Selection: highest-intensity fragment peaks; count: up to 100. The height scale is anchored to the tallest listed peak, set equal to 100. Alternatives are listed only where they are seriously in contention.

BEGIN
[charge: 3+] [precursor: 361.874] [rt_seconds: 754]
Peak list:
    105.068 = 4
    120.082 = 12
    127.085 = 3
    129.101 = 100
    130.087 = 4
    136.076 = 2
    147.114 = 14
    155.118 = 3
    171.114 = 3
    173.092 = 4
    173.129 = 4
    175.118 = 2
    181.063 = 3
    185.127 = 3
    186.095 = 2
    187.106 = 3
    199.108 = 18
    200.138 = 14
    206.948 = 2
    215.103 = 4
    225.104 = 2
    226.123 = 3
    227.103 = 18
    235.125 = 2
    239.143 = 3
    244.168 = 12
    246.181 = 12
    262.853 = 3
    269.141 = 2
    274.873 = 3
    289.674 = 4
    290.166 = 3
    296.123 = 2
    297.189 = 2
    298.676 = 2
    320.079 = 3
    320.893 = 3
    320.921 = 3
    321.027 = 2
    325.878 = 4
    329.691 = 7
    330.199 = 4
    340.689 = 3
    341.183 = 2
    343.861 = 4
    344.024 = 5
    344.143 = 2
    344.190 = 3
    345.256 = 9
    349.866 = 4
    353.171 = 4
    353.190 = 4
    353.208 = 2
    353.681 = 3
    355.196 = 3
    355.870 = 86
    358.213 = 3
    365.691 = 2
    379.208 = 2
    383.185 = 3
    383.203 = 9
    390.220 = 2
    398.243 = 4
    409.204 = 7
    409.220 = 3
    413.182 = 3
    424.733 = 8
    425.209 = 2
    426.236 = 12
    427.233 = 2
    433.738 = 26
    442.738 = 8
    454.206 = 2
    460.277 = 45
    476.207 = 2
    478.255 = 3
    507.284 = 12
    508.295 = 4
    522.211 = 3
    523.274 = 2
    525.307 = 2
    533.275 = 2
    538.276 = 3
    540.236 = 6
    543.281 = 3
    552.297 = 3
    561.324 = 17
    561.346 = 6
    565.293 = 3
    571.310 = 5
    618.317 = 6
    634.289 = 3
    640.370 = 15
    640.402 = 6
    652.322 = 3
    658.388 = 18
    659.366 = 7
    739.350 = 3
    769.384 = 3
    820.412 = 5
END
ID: AKPEPTDVVK
Conf.: high, 99%
Other contenders: none found
Mods: none; Chemical formula: C48H82N12O16; Calculated mass: 1082.5972 Da; Share of listed intensity explained: 63%; Bonds covered: 8 of 9; Observed mass: 1082.600 Da; Residues the ladder does not order: A1-K2
Peak annotations: 147.114 = y1, 246.181 = y2, 345.256 = y3, 173.129 = y3(2+), 460.277 = y4, 561.324 = y5, 658.388 = y6, 329.691 = y6(2+), 442.738 = y8(2+), 200.138 = b2, 297.189 = b3, 426.236 = b4, 739.350 = b7, 129.101 = y1-H2O, 130.087 = y1-NH3, 640.370 = y6-H2O, 433.738 = y8-H2O(2+), 409.204 = b4-NH3, 820.412 = b8-H2O, 398.243 = a4, 355.870 = precursor-H2O(3+), 171.114 = internal PT-CO, 187.106 = internal DV-CO, 199.108 = internal PT, 215.103 = internal DV, 227.103 = internal PE, 355.196 = internal KPE

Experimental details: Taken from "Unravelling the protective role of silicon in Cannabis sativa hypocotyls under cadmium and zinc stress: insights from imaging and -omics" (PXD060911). The biological source of the sample is Cannabis sativa. Conditions of this sample: material: hypocotyl; treatment: cadmium + silicon. Proteolysis: trypsin. Spectra were recorded on TripleTOF 6600 using CID fragmentation.